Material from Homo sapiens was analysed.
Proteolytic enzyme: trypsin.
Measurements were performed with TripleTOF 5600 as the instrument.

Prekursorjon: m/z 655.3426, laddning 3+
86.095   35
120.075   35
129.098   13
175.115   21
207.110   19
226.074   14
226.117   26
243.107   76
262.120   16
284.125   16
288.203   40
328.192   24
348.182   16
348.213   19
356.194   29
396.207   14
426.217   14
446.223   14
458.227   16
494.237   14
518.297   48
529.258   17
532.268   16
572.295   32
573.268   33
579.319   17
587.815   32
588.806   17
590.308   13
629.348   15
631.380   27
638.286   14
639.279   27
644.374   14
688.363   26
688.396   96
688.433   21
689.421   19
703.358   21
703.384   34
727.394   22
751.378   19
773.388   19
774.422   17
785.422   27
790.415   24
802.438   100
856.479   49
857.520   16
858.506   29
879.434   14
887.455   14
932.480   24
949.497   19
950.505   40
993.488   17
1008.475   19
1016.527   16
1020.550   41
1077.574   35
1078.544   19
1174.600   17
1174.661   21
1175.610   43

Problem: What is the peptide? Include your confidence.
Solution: NQISFISPGAFNGLTELR [99%]

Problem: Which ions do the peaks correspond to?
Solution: 802.438 y(7); 688.396 y(6); 243.107 b(2); 518.297 y(4); 1020.550 y(9); 288.203 y(2); 1077.574 y(10); 86.095 imm. L/I; 703.384 b(6); 573.268 b(5)-NH3; 587.815 y(11)²⁺; 356.194 b(3); 785.422 y(7)-NH3; 631.380 y(5); 226.117 internal PGA; 328.192 a(3); 932.480 y(8)-NH3; 790.415 b(7); 949.497 y(8); 773.388 b(7)-NH3; 1174.600 y(11); 262.120 internal FN; 887.455 b(8)

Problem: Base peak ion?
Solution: The peak at m/z 802.438 belongs to y(7), i.e. the last 7 residues (NGLTELR), charge 1+.